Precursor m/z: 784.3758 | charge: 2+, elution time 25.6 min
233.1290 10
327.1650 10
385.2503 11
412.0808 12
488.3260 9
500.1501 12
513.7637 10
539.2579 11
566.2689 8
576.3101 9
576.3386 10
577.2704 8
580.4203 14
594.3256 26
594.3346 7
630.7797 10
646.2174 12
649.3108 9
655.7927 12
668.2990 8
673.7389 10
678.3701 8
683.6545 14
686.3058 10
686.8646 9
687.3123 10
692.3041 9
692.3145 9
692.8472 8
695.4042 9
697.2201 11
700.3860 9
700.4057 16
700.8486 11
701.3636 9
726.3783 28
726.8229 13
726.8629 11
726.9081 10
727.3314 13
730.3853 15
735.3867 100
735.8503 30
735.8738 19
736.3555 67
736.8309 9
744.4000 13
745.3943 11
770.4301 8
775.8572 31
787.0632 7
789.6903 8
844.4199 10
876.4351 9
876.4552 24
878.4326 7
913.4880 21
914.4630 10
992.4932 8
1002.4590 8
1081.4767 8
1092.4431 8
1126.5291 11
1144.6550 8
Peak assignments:
- 385.2503: y3
- 566.2689: y4
- 735.3867: precursor-H3PO4²⁺
- 745.3943: b7
- 775.8572: precursor-NH3²⁺
- 1002.4590: b9
Top hit: GKQSSRTPC[+57.0215]T[+79.9663]LPR, probability 70% / GKQS[+79.9663]SRTPC[+57.0215]TLPR, probability 10% / GKQSS[+79.9663]RTPC[+57.0215]TLPR, probability 10% / another sequence or form, probability 10%
The peaks do not settle the modification site.
Protein match: Isoform VI of Acetylcholinesterase collagenic tail peptide (COLQ, Q9Y215-6) | Residues: 237-249 | Measured neutral mass: 1566.737 Da

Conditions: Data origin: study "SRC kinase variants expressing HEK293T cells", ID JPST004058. The sample comes from Homo sapiens. Recorded for this sample: strain: HEK293T; material: cell lysate; extract: TiO2 phosphopeptide enrichment; genotype: GFP only (control). Protease used: trypsin.